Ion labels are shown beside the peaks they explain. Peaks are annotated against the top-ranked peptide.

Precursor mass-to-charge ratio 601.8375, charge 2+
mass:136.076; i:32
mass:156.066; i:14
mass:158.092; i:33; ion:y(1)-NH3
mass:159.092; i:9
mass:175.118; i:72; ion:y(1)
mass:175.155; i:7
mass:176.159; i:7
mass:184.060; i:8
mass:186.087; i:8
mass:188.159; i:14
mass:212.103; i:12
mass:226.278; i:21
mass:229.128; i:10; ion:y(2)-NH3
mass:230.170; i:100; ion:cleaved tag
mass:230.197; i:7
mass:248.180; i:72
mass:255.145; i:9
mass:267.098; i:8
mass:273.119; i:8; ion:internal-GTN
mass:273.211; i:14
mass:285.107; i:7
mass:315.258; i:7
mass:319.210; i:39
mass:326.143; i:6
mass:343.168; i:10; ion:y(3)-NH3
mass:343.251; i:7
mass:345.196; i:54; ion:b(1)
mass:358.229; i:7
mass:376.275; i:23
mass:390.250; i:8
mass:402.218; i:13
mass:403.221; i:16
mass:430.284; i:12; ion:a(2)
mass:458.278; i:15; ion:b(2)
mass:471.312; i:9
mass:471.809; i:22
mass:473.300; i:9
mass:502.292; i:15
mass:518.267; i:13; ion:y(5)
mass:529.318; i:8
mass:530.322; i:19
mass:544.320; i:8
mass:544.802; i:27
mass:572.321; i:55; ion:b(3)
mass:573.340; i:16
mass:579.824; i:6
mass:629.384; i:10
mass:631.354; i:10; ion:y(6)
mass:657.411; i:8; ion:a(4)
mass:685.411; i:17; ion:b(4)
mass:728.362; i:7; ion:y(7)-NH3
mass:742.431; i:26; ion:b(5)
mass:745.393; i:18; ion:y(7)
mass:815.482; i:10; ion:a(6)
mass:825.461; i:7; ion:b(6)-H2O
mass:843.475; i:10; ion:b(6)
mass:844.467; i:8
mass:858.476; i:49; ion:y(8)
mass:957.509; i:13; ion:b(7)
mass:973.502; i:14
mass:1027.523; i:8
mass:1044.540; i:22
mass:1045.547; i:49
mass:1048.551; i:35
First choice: (tmt)-DLNLGTNAR 0.99
Theoretical neutral mass: 1201.6618 Da; Matched intensity: 46%; Organism: Homo sapiens; Measured neutral mass: 1201.660 Da; Order not fixed by the main ion series: none

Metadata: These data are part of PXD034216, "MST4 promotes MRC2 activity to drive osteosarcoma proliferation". Organism: Homo sapiens. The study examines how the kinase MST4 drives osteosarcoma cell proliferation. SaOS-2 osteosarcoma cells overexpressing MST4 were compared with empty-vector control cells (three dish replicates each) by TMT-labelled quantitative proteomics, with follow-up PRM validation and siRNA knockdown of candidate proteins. The digest was prepared with trypsin. Instrument used: Orbitrap Fusion. Fragmentation used: HCD.